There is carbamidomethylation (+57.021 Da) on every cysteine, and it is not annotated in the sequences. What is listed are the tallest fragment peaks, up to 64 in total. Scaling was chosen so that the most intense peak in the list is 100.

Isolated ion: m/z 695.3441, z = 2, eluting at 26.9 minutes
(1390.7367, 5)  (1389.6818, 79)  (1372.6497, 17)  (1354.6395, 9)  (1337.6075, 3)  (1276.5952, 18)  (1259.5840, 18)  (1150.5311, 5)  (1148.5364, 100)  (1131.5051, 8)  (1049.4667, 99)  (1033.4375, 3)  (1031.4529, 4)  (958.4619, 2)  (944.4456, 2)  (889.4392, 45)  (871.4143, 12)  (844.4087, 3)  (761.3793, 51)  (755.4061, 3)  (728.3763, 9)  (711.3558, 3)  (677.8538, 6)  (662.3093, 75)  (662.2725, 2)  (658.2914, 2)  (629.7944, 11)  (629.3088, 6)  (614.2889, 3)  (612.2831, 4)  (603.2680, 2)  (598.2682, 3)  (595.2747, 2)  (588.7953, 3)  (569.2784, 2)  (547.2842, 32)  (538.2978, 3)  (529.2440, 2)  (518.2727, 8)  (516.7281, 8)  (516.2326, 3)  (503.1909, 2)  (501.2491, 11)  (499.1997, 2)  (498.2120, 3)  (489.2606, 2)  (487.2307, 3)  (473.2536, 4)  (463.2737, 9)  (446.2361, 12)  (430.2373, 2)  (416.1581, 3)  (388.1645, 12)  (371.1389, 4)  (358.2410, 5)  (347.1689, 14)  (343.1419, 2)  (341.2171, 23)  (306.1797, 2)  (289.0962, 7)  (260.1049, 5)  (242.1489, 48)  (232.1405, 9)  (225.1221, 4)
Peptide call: LQVCQVDTVDGR (prob. 0.99)
Formula: C56H96N18O21S | Monoisotopic mass: 1388.6718 Da | Precursor mass error: +1.3 ppm | Explained intensity: 83% | Cleavages seen: 10 of 11 | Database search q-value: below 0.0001 | Protein: Phenylalanine--tRNA ligase beta subunit (pheT, Q9A9E5) | Protein's organism: Caulobacter vibrioides | Measured neutral mass: 1388.674 Da | Residues the ladder does not order: G11-R12
Annotation: 232.1405 is y2 | 347.1689 is y3 | 446.2361 is y4 | 547.2842 is y5 | 662.3093 is y6 | 761.3793 is y7 | 889.4392 is y8 | 1049.4667 is y9 | 1148.5364 is y10 | 1276.5952 is y11 | 242.1489 is b2 | 341.2171 is b3 | 501.2491 is b4 | 629.3088 is b5 | 728.3763 is b6 | 944.4456 is b8 | 1031.4529 is y9-H2O | 516.2326 is y9-H2O++ | 516.7281 is y9-NH3++ | 1131.5051 is y10-NH3 | 629.7944 is y11-H2O++ | 225.1221 is b2-NH3 | 612.2831 is b5-NH3 | 711.3558 is b6-NH3 | 473.2536 is a4 | 1389.6818 is prec | 260.1049 is internal-VC | 289.0962 is internal-CQ | 388.1645 is internal-QVC | 487.2307 is internal-VCQV | 503.1909 is internal-CQVD

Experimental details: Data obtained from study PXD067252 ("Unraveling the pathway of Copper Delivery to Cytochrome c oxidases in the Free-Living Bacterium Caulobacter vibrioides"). In terms of species, the sample is from Caulobacter vibrioides NA1000. Sample conditions: strain: NA1000; material: whole cells. The proteins underwent trypsin digestion. Measured on timsTOF Pro.